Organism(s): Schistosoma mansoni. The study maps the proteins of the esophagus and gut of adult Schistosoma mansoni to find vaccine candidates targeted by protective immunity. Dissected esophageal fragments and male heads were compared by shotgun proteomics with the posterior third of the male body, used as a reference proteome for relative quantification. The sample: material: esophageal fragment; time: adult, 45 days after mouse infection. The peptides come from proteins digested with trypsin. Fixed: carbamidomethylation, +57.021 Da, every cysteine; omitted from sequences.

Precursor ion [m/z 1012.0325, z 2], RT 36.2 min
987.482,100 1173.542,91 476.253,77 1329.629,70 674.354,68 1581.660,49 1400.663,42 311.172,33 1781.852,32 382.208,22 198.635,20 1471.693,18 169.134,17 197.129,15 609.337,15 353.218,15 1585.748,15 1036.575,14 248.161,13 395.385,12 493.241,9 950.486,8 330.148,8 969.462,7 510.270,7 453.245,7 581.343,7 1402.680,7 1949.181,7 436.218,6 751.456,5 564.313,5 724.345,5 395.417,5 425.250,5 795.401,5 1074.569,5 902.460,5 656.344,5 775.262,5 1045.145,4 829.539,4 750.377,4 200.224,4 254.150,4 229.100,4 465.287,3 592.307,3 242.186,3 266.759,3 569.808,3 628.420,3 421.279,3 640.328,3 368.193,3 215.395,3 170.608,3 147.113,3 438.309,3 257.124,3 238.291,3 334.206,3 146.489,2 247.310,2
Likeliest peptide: IKPVNAAGVGEPSEPTPMTK
Confidence in the match: 0.99
Not ruled out: n/a
Mods: none
Calculated mass: 2022.0456 Da
Error: +2.4 ppm
Share of listed intensity explained: 73%
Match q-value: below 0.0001
Residues the ladder does not order: I1-K2, P3-V4, G10-E11, P12-E14, P15-T16, P17-M18
Assigned peaks: y1 (147.113) | y2 (248.161) | y4 (476.253) | y6 (674.354) | y9 (987.482) | y11 (1173.542) | y13 (1329.629) | y14 (1400.663) | y15 (1471.693) | y16 (1585.748) | y18 (1781.852) | b2 (242.186) | b4 (438.309) | b8 (751.456) | b11 (1036.575) | y6-18 (656.344) | y9-18 (969.462) | b4-17 (421.279) | b11-17^2 (510.270) | int(PV-28) (169.134) | int(PV) (197.129) | int(PM) (229.100) | int(NAA) (257.124) | int(PVN) (311.172) | int(TPM) (330.148) | int(PVNA) (382.208) | int(PVNAA) (453.245)